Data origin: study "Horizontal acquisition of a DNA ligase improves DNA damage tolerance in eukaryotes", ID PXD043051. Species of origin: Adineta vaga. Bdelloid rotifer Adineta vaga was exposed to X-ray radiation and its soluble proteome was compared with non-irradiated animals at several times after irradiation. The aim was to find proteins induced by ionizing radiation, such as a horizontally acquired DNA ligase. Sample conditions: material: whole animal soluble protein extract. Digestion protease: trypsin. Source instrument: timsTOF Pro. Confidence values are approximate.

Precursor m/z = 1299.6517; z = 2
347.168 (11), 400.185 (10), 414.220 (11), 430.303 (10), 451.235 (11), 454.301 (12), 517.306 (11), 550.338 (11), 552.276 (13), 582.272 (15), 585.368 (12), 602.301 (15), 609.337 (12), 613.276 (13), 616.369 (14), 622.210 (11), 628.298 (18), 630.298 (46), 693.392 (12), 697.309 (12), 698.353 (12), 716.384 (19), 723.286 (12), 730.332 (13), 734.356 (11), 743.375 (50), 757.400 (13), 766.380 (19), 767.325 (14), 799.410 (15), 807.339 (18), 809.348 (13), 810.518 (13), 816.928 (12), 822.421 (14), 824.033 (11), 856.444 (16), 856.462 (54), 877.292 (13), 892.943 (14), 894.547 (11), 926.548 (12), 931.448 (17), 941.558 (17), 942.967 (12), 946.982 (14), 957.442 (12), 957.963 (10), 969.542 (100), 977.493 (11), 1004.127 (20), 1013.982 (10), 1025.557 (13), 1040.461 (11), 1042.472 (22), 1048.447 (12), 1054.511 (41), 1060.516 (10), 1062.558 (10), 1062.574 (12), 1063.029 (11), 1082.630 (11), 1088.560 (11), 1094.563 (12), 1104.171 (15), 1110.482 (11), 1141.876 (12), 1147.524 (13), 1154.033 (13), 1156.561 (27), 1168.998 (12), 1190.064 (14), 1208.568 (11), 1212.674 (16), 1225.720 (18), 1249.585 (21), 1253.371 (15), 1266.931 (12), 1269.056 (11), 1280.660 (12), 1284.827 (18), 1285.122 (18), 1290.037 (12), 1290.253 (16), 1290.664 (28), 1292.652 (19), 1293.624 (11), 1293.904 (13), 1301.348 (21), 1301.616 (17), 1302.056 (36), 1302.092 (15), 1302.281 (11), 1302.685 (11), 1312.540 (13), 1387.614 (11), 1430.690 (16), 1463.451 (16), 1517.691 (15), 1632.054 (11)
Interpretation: LLC[+57.0215]DQIIILETMTPLDFMEFR
How sure: 99%
Modified residues: carbamidomethylation on C3; Formula: C117H188N26O34S3; Theoretical neutral mass: 2597.2943 Da; Precursor error: -2.1 ppm; Share of listed intensity explained: 25%; Bonds covered: 10 of 20; Precursor neutral mass: 2597.289 Da; Order not fixed by the main ion series: L1-Q5, T11-T13, L15-F17, E19-R21
Marked peaks: y3 +EFR = 451.235, y4 +M = 582.272, y7 +LDF = 957.442, y8 +P = 1054.511, y11 +TMT = 1387.614, b5 = 630.298, b6 +I = 743.375, b7 +I = 856.462, b8 +I = 969.542, b9 +L = 1082.630, b5-NH3 = 613.276, a5 = 602.301, p-H2O^2+ = 1290.664